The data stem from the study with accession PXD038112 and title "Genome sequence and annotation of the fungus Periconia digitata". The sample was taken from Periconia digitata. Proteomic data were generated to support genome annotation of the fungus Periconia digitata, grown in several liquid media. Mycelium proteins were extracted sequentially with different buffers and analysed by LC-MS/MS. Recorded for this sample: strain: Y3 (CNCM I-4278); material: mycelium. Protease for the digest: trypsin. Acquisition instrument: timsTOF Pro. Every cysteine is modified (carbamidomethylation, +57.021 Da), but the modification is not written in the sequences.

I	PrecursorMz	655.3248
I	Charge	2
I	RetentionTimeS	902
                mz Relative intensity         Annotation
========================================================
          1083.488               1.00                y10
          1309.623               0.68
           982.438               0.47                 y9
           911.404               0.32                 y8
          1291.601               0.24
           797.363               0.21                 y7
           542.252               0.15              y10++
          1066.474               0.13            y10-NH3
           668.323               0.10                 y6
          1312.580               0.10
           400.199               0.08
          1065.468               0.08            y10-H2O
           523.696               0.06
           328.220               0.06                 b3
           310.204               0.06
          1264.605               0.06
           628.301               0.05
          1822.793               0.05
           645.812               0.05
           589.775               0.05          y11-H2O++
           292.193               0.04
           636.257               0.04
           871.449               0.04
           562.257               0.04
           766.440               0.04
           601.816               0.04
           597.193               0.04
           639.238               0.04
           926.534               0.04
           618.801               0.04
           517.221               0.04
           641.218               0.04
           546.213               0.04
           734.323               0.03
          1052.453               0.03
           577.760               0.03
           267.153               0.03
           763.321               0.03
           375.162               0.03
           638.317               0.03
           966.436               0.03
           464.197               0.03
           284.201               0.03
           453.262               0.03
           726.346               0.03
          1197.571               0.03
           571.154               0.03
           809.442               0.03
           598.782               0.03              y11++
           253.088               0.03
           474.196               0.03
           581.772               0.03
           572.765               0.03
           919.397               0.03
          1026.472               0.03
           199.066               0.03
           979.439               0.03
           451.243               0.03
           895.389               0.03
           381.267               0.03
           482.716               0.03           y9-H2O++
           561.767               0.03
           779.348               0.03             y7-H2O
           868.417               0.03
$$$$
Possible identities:
  LITANEEGYTAK (prob. 99%)
Mass error: -16.1 ppm | Explained intensity: 49% | Backbone bonds with an ion: 6 of 11 | Source protein: Ubiquitination network signaling protein (PDIGIT_LOCUS12144, A0A9W4XV88) | Protein positions: 802-813 | Order not shown by the fragments: E7-K12